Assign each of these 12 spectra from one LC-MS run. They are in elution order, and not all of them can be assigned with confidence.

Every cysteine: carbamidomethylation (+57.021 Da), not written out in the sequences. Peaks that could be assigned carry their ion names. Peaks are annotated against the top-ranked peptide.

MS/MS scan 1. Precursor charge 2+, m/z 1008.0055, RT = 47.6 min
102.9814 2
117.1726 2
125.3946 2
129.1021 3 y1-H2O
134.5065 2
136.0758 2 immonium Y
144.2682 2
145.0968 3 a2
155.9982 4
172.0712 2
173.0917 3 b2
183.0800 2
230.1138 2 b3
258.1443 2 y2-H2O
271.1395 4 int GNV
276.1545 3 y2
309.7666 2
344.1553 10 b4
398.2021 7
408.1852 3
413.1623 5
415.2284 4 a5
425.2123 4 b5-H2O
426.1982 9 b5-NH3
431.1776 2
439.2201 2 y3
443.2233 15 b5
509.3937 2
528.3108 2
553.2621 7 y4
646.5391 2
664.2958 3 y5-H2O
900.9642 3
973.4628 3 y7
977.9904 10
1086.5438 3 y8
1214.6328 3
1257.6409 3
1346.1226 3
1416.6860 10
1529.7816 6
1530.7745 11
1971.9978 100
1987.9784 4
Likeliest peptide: TAGNVLSDK(+42.01)LYKENYEK selected as M+1 (confidence 99%)
Molecular formula: C89H140N22O31

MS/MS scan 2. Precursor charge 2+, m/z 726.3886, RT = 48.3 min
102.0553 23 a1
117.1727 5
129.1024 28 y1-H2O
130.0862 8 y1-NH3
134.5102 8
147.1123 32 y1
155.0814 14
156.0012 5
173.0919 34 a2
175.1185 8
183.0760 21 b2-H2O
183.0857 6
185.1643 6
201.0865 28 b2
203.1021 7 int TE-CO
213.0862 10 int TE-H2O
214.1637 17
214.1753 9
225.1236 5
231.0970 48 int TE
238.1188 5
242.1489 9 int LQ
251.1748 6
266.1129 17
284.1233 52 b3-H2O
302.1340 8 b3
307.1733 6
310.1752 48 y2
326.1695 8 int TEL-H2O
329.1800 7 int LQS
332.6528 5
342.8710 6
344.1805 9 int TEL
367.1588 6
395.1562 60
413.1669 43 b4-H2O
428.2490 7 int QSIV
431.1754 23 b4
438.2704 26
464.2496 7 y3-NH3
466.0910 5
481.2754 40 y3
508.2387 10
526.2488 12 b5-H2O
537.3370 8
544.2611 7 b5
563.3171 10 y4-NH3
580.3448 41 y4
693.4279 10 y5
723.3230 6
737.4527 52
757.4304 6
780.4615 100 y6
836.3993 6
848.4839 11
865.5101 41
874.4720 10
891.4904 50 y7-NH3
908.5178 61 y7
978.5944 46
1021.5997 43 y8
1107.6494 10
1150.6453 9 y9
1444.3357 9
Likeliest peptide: EATELQSIVK(+43.01)YK (confidence 90%)
Molecular formula: C64H106N16O22

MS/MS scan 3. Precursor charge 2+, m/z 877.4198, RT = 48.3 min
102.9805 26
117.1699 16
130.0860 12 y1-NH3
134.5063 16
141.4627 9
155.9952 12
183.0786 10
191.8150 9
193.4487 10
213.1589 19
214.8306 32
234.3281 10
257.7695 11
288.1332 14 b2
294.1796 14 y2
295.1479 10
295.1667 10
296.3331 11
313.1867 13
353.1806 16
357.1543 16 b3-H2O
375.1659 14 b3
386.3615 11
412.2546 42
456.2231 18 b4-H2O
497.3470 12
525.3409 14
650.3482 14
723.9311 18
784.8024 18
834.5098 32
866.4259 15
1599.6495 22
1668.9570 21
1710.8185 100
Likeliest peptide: TWSVVSHK(+42.01)CSGTSFK selected as M+1 (confidence 55%) or something else (confidence 45%)

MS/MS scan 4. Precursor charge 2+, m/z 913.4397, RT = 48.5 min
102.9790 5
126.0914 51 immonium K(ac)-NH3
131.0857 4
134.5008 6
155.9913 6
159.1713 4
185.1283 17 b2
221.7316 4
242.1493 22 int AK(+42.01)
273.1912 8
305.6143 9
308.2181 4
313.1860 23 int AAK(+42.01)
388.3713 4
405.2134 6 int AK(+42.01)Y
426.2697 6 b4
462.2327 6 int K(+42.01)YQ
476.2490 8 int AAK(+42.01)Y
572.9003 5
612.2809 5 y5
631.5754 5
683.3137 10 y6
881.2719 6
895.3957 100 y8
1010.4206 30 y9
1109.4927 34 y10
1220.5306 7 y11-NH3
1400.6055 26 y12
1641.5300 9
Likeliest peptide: IAAK(+42.01)YQVDPDACFSAK (confidence 90%)
Molecular formula: C81H124N20O26S | Termini: one end was not made by the enzyme

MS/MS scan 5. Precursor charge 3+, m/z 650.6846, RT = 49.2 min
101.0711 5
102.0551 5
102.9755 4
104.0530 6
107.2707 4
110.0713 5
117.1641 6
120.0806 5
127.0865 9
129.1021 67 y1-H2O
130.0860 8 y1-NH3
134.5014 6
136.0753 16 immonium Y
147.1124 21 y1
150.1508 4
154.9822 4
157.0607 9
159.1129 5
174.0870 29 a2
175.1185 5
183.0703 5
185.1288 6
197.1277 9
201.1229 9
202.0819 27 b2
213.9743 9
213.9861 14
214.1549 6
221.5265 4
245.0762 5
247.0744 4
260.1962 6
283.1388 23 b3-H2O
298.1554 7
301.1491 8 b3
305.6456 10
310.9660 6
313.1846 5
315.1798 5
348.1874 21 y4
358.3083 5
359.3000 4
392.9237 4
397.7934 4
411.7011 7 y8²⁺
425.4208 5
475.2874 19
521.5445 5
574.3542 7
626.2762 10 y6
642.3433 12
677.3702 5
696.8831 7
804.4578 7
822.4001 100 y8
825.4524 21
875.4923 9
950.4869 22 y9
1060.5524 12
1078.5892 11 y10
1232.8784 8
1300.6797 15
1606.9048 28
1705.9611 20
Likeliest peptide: NSVTLK(+42.01)WKKPVYDGGSK selected as M+1 (confidence 90%) or NSVTLKWK(+42.01)KPVYDGGSK selected as M+1 (confidence 10%)
The fragments leave the site open.
Molecular formula: C89H141N23O26

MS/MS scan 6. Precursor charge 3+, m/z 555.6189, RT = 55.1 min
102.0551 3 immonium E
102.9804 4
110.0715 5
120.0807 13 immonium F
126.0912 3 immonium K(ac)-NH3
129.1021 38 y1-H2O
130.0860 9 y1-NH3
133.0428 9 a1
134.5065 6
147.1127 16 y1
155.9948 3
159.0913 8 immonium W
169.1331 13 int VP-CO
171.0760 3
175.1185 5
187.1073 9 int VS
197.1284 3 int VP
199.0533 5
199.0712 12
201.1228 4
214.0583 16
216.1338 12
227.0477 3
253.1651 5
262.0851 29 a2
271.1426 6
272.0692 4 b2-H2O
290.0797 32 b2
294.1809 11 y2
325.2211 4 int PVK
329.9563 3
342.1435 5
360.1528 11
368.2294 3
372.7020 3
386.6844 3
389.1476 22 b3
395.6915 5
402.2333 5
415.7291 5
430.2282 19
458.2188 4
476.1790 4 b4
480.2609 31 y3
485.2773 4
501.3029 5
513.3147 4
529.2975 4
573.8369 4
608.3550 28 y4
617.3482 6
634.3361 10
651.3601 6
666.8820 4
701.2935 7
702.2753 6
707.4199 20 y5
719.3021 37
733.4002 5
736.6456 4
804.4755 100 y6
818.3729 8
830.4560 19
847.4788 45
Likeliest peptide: CEVSK(+42.01)DVPVKWFK selected as M+1 (confidence 60%) or CEVSKDVPVK(+42.01)WFK selected as M+1 (confidence 35%)
The fragments leave the site open.

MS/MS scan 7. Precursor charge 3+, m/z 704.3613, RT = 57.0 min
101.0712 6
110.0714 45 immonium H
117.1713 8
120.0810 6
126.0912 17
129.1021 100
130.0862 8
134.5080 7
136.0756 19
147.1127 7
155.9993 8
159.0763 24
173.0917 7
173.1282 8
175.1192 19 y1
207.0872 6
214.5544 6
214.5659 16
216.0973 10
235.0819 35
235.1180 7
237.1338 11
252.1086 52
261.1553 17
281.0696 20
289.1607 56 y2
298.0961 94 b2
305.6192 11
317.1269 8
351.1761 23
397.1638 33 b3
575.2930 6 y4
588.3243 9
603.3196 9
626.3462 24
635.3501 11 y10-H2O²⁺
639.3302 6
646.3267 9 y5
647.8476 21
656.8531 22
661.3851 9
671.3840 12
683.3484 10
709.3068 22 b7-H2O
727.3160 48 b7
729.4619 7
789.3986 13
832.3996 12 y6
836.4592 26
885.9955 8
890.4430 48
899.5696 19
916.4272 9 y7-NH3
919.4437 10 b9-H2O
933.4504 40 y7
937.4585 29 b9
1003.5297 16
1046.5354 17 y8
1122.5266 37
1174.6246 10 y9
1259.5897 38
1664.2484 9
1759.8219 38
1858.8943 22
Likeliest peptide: CHVTGTAPIKITWAK(+43.01)DNR (confidence 80%) or CHVTGTAPIK(+43.01)ITWAKDNR (confidence 5%)
The fragments leave the site open.

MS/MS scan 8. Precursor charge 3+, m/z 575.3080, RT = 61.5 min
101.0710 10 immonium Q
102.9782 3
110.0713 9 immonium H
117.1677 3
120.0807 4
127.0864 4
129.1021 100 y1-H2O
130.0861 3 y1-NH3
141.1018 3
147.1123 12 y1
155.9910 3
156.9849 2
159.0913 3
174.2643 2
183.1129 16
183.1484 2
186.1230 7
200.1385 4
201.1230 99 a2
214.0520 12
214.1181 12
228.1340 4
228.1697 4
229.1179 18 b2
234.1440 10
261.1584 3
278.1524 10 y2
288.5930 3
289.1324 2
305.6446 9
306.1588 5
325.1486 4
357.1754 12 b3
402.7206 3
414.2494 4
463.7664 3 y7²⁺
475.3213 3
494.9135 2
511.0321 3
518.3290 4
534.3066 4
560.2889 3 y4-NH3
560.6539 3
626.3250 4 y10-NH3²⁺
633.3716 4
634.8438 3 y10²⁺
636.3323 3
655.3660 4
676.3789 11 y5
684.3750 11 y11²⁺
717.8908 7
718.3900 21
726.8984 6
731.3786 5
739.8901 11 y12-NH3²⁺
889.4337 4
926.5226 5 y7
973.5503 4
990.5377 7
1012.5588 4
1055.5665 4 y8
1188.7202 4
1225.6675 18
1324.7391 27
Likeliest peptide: DLQVNVEHLVQK(+43.01)MK (confidence 65%) or something else (confidence 35%)

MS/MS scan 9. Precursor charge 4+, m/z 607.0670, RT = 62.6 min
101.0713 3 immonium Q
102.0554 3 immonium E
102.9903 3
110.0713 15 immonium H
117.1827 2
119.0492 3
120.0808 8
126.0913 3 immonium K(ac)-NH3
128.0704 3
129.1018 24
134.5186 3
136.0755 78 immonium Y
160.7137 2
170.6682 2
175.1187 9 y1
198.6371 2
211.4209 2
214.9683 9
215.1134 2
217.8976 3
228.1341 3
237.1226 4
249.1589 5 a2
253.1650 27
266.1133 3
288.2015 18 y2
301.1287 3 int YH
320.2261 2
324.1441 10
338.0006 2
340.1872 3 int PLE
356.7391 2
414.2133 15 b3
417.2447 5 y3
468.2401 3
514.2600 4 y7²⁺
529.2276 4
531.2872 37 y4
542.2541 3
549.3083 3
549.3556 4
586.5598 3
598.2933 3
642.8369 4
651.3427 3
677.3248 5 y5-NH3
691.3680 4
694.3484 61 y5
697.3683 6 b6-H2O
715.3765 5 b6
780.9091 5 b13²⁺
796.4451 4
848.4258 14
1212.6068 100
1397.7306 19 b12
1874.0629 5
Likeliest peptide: IYHTSIKPLEQSYK(+42.01)YNELR selected as M+1 (confidence 98%)
Molecular formula: C111H170N28O33

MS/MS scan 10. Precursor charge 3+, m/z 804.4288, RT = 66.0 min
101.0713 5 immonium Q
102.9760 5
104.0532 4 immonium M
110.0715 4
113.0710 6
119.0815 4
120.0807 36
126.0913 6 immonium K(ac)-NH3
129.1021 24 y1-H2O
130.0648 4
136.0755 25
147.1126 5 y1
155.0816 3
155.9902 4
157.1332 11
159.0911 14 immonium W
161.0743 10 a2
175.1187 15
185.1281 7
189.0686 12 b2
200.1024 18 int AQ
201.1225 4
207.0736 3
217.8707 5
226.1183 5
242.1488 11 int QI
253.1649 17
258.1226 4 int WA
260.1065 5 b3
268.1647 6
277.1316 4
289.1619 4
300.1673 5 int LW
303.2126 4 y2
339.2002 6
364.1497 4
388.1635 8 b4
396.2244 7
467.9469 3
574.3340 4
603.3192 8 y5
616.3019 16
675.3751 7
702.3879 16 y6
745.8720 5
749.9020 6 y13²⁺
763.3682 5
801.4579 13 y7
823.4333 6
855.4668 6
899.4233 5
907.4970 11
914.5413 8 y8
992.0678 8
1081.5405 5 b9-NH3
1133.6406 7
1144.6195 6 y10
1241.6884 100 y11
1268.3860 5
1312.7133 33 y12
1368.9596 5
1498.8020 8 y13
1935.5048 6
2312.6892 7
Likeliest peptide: GMAQIQK(+42.01)LWAPTELVVNGERK selected as M+1 (confidence 55%) or GMAQIQ(+0.98)K(+42.01)LWAPTELVVNGERK (confidence 45%)
A deamidated peptide is hard to tell from a heavier isotope of the unmodified one.

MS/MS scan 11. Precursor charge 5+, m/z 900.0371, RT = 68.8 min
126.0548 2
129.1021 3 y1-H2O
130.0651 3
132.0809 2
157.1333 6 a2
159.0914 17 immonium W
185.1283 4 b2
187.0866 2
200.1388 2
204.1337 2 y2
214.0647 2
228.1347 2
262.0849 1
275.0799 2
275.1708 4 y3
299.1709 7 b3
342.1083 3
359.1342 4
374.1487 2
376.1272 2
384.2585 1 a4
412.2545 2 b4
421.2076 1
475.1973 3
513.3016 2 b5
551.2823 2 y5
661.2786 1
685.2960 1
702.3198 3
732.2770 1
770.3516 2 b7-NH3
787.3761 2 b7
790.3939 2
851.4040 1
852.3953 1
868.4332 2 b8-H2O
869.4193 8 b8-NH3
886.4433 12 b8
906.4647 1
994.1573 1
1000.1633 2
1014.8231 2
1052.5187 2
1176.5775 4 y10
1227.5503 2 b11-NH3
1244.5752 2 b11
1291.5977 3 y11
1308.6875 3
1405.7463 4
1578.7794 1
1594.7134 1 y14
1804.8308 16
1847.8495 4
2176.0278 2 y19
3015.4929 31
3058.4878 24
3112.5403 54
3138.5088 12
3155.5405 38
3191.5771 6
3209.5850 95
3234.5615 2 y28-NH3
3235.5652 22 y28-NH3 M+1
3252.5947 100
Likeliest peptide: ALNLTCNVWGDPPPEVSWLK(+42.01)NEKPLTSDDHCSLKFEAGK selected as M+1 (confidence 50%) or ALNLTCNVWGDPPPEVSWLKNEK(+42.01)PLTSDDHCSLKFEAGK selected as M+1 (confidence 35%) or ALNLTCNVWGDPPPEVSWLKN(+0.98)EK(+42.01)PLTSDDHCSLKFEAGK (confidence 5%)

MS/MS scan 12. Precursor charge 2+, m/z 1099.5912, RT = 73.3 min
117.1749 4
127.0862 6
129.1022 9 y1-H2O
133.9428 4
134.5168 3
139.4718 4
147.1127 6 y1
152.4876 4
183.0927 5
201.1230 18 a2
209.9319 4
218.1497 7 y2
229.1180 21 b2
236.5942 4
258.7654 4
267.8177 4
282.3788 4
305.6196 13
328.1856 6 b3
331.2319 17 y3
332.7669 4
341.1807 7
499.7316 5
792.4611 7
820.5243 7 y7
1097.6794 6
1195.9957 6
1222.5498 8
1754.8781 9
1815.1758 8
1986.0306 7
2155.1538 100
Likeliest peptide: DIVEDPDK(+42.01)FYIFKTILAK selected as M+1 (confidence 75%) or DIVEDPDKFYIFK(+42.01)TILAK selected as M+1 (confidence 15%)
The fragments leave the site open.

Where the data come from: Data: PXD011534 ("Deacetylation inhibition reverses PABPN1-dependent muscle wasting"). The specimen is from Mus musculus. Sample conditions: genotype: PABPN1 knockdown (shRNA); extract: acetyl-lysine peptide enrichment. The protease here was trypsin. Data acquired on Q Exactive.